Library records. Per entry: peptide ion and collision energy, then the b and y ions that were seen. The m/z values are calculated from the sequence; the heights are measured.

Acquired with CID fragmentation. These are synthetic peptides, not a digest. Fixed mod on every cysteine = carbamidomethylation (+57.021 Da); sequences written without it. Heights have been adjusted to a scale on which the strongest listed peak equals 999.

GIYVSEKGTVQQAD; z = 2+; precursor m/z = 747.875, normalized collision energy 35
333.140	90	y3+
334.176	80	b3+
389.211	10	b7++
433.245	80	b4+
461.199	210	y4+
488.241	20	y9++
520.277	50	b5+
531.757	20	y10++
560.267	90	y5+
581.291	70	y11++
645.838	430	b12++
649.319	100	b6+
661.315	60	y6+
662.823	170	y12++
681.357	999	b13++
718.337	170	y7+
719.365	60	y13++
777.414	90	b7+
834.436	50	b8+
846.432	90	y8+
935.483	160	b9+
975.474	80	y9+
1034.552	529	b10+
1062.506	210	y10+
1161.575	60	y11+
1162.610	280	b11+
1290.669	20	b12+

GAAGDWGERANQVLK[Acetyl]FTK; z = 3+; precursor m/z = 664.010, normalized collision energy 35
200.103	20	b3+
248.160	30	y2+
257.124	20	b4+
283.171	20	y4++
339.713	30	y5++
372.151	80	b5+
389.247	20	y6++
395.229	90	y3+
450.702	20	b9++
453.276	30	y7++
486.220	30	b10++
510.298	40	y8++
543.242	130	b11++
545.816	30	y9++
558.231	170	b6+
565.334	150	y4+
607.271	320	b12++
615.252	230	b7+
623.867	150	y10++
656.805	60	b13++
678.419	440	y5+
688.388	90	y11++
713.347	100	b14++
716.899	829	y12++
744.295	40	b8+
777.487	260	y6+
798.400	130	b15++
809.939	549	y13++
867.452	350	y14++
871.934	90	b16++
895.963	999	y15++
900.396	30	b9+
905.545	110	y7+
922.458	210	b17++
931.481	689	y16++
971.433	40	b10+
1019.588	40	y8+
1085.476	40	b11+
1090.625	20	y9+
1213.534	10	b12+

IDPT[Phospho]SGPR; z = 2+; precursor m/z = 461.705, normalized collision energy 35
229.118	200	b2+
272.172	90	y2+
299.123	60	y5++
329.193	20	y3+
347.650	999	y6++
405.163	40	y7++
416.225	20	y4+
597.239	20	y5+
694.292	420	y6+
809.319	20	y7+

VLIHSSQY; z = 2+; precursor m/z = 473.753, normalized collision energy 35
182.081	460	y1+
213.160	160	b2+
310.140	50	y2+
319.187	20	b6++
326.244	20	b3+
383.216	200	b7++
397.172	20	y3+
424.219	20	y7++
463.303	80	b4+
484.204	30	y4+
550.335	30	b5+
621.263	40	y5+
637.367	80	b6+
734.347	330	y6+
765.425	999	b7+
847.431	30	y7+